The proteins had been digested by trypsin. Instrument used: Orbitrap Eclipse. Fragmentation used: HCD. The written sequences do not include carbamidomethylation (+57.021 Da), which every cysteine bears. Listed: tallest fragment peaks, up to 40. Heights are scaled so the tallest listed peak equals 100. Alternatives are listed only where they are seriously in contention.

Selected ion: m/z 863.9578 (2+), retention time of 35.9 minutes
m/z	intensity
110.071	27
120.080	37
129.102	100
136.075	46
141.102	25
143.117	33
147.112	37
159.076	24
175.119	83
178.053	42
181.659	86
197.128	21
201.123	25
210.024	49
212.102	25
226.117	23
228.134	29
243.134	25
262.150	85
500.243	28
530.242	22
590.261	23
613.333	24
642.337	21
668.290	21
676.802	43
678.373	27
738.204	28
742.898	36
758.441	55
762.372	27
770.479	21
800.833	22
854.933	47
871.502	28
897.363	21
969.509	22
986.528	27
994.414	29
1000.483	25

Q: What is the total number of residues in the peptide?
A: It has 14 residues.

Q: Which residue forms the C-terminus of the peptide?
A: R = arginine.

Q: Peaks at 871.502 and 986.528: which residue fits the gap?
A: Here the gap is 115.026, a match for aspartate (D) with its residue mass of 115.027.

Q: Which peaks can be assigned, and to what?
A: 175.119 (y1); 758.441 (y6); 871.502 (y7); 986.528 (y8); 678.373 (y11^2); 742.898 (y12^2); 243.134 (b2); 500.243 (b4); 613.333 (y5-17); 969.509 (y8-17)

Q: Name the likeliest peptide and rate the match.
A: LEEQQLDLQGELRR
Assignment confidence: confident

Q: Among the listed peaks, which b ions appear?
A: b2 and b4.

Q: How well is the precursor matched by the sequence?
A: The theoretical value, m/z 863.9578, yields a relative error of 0.0 ppm.

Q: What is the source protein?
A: MICAL-like protein 2 (Micall2, Q3TN34), residues 913 to 926.